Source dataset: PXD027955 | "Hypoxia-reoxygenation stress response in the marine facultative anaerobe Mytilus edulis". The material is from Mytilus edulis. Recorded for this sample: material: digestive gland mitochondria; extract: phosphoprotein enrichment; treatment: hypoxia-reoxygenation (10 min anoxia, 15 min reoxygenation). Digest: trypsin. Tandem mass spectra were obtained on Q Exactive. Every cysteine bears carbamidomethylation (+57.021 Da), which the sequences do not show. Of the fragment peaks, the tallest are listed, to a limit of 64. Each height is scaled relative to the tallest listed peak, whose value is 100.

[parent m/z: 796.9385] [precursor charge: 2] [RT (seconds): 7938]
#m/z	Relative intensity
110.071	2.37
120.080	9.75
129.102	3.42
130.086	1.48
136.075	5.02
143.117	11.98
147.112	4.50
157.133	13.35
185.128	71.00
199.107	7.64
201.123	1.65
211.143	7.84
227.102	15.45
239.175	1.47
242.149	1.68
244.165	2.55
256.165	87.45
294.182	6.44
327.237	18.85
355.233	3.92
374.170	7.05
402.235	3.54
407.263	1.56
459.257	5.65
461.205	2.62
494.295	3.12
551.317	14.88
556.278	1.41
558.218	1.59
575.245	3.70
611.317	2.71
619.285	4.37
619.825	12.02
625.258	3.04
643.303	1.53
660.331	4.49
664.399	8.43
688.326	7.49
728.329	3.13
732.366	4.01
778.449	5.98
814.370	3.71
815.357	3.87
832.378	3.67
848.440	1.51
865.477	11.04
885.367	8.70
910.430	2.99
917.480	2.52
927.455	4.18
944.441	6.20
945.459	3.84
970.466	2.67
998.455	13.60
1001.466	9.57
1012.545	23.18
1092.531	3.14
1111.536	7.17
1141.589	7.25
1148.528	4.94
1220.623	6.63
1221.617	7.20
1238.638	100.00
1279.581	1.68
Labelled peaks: 147.112 -> y1, 294.182 -> y2, 407.263 -> y3, 494.295 -> y4, 551.317 -> y5, 664.399 -> y6, 778.449 -> y7, 865.477 -> y8, 1012.545 -> y9, 1141.589 -> y10, 1238.638 -> y11, 619.825 -> y11^2+, 185.128 -> b2, 256.165 -> b3, 355.233 -> b4, 129.102 -> y1-H2O, 130.086 -> y1-NH3, 848.440 -> y8-NH3, 1220.623 -> y11-H2O, 1221.617 -> y11-NH3, 611.317 -> y11-NH3^2+, 157.133 -> a2, 327.237 -> a4, 199.107 -> int PE-CO, 201.123 -> int SL, 227.102 -> int PE, 242.149 -> int AAV, 374.170 -> int PEF, 461.205 -> int PEFS, 575.245 -> int PEFSN, 688.326 -> int PEFSNL, 120.080 -> F immonium
Suggested sequence: LAAVPEFSNLGSLFK (prob. 0.99)
Mods: none
Chemical formula: C75H117N17O21
Monoisotopic mass: 1591.8610 Da
Matched intensity: 76%
Taxon: Mytilus edulis
Measured neutral mass: 1591.862 Da
Order taken from the database: L1-A2